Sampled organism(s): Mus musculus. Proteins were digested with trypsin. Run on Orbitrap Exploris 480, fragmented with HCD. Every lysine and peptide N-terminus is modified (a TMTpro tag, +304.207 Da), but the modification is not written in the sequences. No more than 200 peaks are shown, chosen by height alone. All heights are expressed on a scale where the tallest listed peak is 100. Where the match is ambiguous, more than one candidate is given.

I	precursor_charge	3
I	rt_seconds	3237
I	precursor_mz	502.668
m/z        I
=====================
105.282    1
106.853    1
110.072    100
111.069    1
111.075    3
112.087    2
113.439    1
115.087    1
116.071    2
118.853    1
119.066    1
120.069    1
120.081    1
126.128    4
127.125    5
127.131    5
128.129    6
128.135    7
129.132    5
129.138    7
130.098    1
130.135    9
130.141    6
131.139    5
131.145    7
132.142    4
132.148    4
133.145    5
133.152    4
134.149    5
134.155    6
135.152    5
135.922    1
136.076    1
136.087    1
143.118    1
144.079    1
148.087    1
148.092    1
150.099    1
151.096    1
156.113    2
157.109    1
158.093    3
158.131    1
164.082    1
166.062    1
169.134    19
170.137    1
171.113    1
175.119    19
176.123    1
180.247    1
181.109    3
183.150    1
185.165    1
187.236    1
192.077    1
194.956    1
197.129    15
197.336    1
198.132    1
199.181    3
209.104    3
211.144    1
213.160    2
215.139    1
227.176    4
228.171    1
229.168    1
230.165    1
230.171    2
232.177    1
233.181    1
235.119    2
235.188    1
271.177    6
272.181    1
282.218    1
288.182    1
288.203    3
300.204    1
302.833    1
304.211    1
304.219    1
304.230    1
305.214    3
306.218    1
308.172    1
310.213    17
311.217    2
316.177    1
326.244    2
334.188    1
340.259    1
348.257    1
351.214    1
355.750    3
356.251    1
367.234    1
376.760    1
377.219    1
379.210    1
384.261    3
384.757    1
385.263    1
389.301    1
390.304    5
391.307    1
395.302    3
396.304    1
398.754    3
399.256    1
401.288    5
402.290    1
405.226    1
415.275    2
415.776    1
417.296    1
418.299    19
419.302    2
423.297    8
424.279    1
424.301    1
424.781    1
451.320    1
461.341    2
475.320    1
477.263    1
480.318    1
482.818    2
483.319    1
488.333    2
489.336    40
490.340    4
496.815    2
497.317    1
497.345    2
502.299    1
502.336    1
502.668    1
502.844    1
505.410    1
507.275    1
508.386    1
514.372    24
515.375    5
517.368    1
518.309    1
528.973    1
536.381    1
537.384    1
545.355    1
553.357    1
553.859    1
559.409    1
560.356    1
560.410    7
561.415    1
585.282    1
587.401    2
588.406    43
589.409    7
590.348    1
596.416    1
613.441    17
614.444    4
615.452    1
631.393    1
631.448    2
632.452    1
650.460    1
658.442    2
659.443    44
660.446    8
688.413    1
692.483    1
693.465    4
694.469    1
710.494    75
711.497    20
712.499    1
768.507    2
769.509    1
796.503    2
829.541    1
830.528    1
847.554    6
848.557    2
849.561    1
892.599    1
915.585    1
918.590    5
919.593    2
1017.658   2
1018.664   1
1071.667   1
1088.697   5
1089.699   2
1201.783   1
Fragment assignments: imm H (110.072), y6+ (710.494), b4+ (659.443), b3+ (588.406), b2+ (489.336), y4+ (514.372), y6+ iso1 (711.497), y1+ (175.119), b1+ (418.299), int PV-CO (169.134), y5+ (613.441), int PVL (310.213), int PV (197.129), tag reporter (130.135), b4+ iso1 (660.446), int PVLL (423.297), b3+ iso1 (589.409), tag reporter (129.138), a3+ (560.410), tag reporter (128.135), tag reporter (131.145), tag reporter (130.141), tag reporter (134.155), tag reporter (128.129), y7+ (847.554), y2-NH3+ (271.177), tag reporter (129.132), tag reporter (127.131), a1+ (390.304), tag reporter (127.125), tag reporter (134.149), y8+ (918.590), y3+ (401.288), tag reporter (135.152), tag reporter (133.145), y4+ iso1 (515.375), y10+ (1088.697), tag reporter (131.139), tag reporter (133.152), tag reporter (132.148), b2+ iso1 (490.340), tag reporter (126.128), y5+ iso1 (614.444), tag reporter (132.142), int LL (227.176), y6-NH3+ (693.465), b5++ (398.754), y1-NH3+ (158.093), intact tag (305.214), imm H iso1 (111.075), int AH-CO (181.109), y6++ (355.750), int AH (209.104), y2+ (288.203), y3-NH3+ (384.261), int LL-CO (199.181), b7++ (496.815), y10+ iso1 (1089.699), y8+ iso1 (919.593), b5+ (796.503), a4+ (631.448), y9+ (1017.658), imm R-NH3 (112.087), a5+ (768.507), int PVL iso1 (311.217), y7+ iso1 (848.557), int VL (213.160), int HP (235.119), a2+ (461.341), y4-NH3+ (497.345), int VLL (326.244), b1+ iso1 (419.302), int PVLL iso1 (424.301), b7++ iso1 (497.317), y9+ iso1 (1018.664), int PVLLL (536.381), int PV iso1 (198.132), a5+ iso1 (769.509), b8++ (553.357), int PV-CO iso1 (170.137), y6+ iso2 (712.499), y6-NH3+ iso1 (694.469), y3-NH3+ iso1 (385.263), y1-H2O+ (157.109), int VL-CO (185.165), y6++ iso1 (356.251), y1+ iso1 (176.123), a4+ iso1 (632.452), b5++ iso1 (399.256), y5+ iso2 (615.452), a1+ iso1 (391.307), int AVAH (379.210), int AV-CO (143.118), y7-NH3+ (830.528), int VAH (308.172), y2-NH3+ iso1 (272.181), b8++ iso1 (553.859), a3+ iso1 (561.415), int PVLLL iso1 (537.384), int LLL (340.259), y7++ (424.279), intact tag iso1 (306.218), int HPV (334.188), y3+ iso1 (402.290), y10-NH3+ (1071.667), y7++ iso1 (424.781), p+++ (502.668), int AV (171.113), y5-NH3+ (596.416), y7+ iso2 (849.561), int VAHP (405.226)
Leading candidate: LAVAHPVLLLR
How sure: secure, 99%
Calculated monoisotopic mass: 1504.9778 Da | Intensity explained: 93% | Backbone bonds with an ion: 10 of 10 | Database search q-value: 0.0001 | Protein match: Integrator complex subunit 1 (Ints1, Q6P4S8) | Residues the ladder does not order: none